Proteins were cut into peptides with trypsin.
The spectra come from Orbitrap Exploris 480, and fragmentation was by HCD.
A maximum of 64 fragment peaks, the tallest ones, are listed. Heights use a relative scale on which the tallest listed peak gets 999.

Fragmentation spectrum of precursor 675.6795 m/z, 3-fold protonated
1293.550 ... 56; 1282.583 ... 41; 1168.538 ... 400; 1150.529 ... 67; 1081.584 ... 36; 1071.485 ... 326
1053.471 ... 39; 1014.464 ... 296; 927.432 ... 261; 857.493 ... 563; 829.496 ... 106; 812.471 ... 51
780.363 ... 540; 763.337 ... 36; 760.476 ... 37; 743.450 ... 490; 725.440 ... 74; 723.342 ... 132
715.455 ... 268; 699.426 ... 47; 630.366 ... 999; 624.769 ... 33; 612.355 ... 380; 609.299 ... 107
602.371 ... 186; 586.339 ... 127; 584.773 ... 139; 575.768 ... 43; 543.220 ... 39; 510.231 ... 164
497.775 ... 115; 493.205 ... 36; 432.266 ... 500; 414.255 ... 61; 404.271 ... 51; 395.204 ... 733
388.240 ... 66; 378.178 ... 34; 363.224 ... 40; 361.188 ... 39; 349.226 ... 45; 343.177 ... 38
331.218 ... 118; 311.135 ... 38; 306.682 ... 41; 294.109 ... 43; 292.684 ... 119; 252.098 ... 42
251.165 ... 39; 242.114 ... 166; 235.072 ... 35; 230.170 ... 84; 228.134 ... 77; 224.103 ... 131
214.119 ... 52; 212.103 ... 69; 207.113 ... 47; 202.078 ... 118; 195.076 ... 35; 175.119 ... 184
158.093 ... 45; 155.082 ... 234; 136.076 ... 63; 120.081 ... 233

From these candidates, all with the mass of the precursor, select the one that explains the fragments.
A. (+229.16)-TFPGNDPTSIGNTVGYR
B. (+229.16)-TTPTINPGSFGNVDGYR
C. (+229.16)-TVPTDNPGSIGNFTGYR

Candidate B.

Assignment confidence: 0.99
Peaks accounted for: immonium F 120.081, immonium Y 136.076, internal PG 155.082, y1-NH3 158.093, y1 175.119, internal NP 212.103, internal NV 214.119, internal PGS-H2O 224.103, internal IN 228.134, whole tag 230.170, internal PGS 242.114, b1 331.218, y3-NH3 378.178, y3 395.204, a2 404.271, b2-H2O 414.255, b2 432.266, y4-NH3 493.205, y4 510.231, y11-H2O^2 575.768, y11^2 584.773, a4 602.371, y5 609.299, b4-H2O 612.355, b4 630.366, a5 715.455, y6 723.342, b5-H2O 725.440, b5 743.450, y7-NH3 763.337, y7 780.363, a6 829.496, b6 857.493, y8 927.432, y9 1014.464, y10-H2O 1053.471, y10 1071.485, y11-H2O 1150.529, y11 1168.538, y12 1282.583